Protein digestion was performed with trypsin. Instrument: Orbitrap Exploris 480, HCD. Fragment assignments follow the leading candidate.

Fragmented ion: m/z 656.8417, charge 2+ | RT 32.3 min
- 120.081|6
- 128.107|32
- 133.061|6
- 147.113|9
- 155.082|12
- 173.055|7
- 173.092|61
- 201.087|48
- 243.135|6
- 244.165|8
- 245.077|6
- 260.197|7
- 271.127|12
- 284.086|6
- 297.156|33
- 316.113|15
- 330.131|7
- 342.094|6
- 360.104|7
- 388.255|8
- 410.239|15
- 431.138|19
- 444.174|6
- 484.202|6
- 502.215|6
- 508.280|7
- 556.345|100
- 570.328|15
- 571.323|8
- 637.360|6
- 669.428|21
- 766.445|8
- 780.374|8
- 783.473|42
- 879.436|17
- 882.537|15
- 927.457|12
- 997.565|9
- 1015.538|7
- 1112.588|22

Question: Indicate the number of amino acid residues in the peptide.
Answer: The peptide is 12 residues long.

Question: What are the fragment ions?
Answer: 147.113 is y(1), 260.197 is y(2), 388.255 is y(3), 556.345 is y(5), 669.428 is y(6), 783.473 is y(7), 882.537 is y(8), 997.565 is y(9), 1112.588 is y(10), 201.087 is b(2), 316.113 is b(3), 431.138 is b(4), 766.445 is y(7)-NH3, 173.092 is a(2), 245.077 is internal-ED, 297.156 is internal-PAQ, 330.131 is internal-DDV, 342.094 is internal-EDD-H2O, 360.104 is internal-EDD, 410.239 is internal-LPAQ, 444.174 is internal-DDVN

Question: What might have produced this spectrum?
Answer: AEDDVNLPAQLK
Chance of being right: 99%

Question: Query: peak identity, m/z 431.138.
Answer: The identity of the m/z 431.138 peak is b(4): the first 4 residues (AEDD), charge 1+.

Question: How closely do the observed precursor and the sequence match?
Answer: Theoretical m/z = 656.8408, thus error = +1.4 ppm.

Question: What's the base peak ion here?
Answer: m/z 556.345: y(5), the last 5 residues (PAQLK), charge 1+.